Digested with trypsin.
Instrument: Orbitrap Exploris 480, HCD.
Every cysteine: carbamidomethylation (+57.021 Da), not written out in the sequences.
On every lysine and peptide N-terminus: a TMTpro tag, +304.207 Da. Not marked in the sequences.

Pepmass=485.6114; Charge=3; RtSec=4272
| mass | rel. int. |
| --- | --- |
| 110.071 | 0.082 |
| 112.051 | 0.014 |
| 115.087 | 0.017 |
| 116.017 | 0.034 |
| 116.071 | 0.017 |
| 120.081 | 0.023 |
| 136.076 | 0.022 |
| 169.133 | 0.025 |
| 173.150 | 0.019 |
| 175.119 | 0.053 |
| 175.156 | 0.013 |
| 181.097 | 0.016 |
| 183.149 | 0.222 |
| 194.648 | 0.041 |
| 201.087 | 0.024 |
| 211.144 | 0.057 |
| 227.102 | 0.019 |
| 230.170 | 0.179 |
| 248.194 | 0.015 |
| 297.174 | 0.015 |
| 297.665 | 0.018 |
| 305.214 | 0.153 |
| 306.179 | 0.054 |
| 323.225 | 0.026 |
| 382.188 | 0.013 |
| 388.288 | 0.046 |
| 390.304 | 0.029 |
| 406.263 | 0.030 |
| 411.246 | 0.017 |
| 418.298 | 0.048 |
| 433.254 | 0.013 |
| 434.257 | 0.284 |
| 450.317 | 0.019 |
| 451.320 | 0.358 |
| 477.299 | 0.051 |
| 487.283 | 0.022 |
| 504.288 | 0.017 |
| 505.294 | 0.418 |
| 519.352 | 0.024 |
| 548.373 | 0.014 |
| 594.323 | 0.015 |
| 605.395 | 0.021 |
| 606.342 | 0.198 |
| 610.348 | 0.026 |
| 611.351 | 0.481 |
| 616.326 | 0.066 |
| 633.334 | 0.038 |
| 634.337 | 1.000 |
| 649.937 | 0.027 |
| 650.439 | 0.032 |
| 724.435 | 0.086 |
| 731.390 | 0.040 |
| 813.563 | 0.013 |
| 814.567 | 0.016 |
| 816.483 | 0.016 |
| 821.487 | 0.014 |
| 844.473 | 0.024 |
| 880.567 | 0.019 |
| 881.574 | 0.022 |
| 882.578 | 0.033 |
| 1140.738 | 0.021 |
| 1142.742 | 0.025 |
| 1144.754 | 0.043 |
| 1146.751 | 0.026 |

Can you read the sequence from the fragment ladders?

The precursor ion (m/z 485.6114, charge 3+) has a neutral mass of 1453.812 Da.

y-ion ladder, read starting at the C-terminus, from H2O plus a proton (19.018):
y1 451.320: +432.302 = K(+304.21)
y2 611.351: +160.031 = C(+57.02)
y3 724.435: +113.084 = L/I
y4 821.487: +97.052 = P
Beyond the last y ion, up to the whole peptide (MH+): 633.33 = an unread stretch

b ions in order from the N-terminus, measured from a proton (1.007):
b1 434.257: +433.250 = E with the terminal +304.21
b2 505.294: +71.037 = A
b3 634.337: +129.043 = E
b4 731.390: +97.053 = P
b5 844.473: +113.083 = L/I
What remains between the final b ion and the whole peptide (MH+, less water)? 592.34 = maybe C(+57.02) + K(+304.21); order not shown

The peptide that matches is EAEPLCK, with a calculated mass of 1453.810 Da. Caveat: nothing in these steps tells L from I.

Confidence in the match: 0.99
Assignments: b(3)+ 634.337, y(2)+ 611.351, b(2)+ 505.294, y(1)+ 451.320, b(1)+ 434.257, PL-CO internal 183.149, a(3)+ 606.342, intact tag 305.214, y(3)+ 724.435, b(3)-H2O+ 616.326, PL internal 211.144, y(2)++ 306.179, a(2)+ 477.299, b(4)+ 731.390, a(1)+ 406.263, b(5)+ 844.473, AE internal 201.087, b(2)-H2O+ 487.283, EP internal 227.102, y(2)-NH3++ 297.665, y(4)++ 411.246, a(5)+ 816.483, y(2)-NH3+ 594.323, y(4)+ 821.487